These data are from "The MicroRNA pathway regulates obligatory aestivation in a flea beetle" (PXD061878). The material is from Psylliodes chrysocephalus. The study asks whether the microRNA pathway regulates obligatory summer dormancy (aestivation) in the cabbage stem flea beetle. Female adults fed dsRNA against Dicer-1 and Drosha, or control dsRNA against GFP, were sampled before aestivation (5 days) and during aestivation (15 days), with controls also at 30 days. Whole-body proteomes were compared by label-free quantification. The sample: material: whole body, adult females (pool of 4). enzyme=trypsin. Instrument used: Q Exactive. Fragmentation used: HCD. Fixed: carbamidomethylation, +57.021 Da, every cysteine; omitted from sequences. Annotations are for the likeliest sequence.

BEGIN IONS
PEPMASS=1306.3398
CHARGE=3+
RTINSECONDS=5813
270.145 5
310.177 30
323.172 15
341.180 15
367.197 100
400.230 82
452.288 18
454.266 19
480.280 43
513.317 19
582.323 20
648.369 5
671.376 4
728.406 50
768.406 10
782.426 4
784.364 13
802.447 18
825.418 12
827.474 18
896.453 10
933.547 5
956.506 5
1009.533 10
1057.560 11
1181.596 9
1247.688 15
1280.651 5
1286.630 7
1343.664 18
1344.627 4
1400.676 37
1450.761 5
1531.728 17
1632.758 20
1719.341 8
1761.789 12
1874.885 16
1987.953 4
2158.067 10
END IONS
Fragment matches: 400.230: y3, 513.317: y4, 671.376: y6, 728.406: y7, 827.474: y8, 956.506: y9, 1057.560: y10, 1286.630: y12, 1343.664: y13, 1400.676: y14, 1531.728: y15, 1632.758: y16, 1761.789: y17, 1874.885: y18, 1987.953: y19, 2158.067: y21, 1719.341: y34++, 310.177: b3, 367.197: b4, 480.280: b5, 648.369: b7, 933.547: b10, 1247.688: b12, 802.447: b9-H2O, 452.288: a5, 270.145: internal PAT, 341.180: internal PATA, 454.266: internal PATAI, 582.323: internal PATAIQ
Ranked matches:
1. [-17.0265]-QVVGLPATAIQWGAIGDVGLILETMGGNDTEVGGTLPQR: 0.99
Theoretical neutral mass: 3916.0041 Da
Mass error: -1.7 ppm
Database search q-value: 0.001
Protein match: Fatty acid synthase (PSYICH_LOCUS15116, A0A9P0DBQ1)
Location: 1939-1977
Taxon: Psylliodes chrysocephalus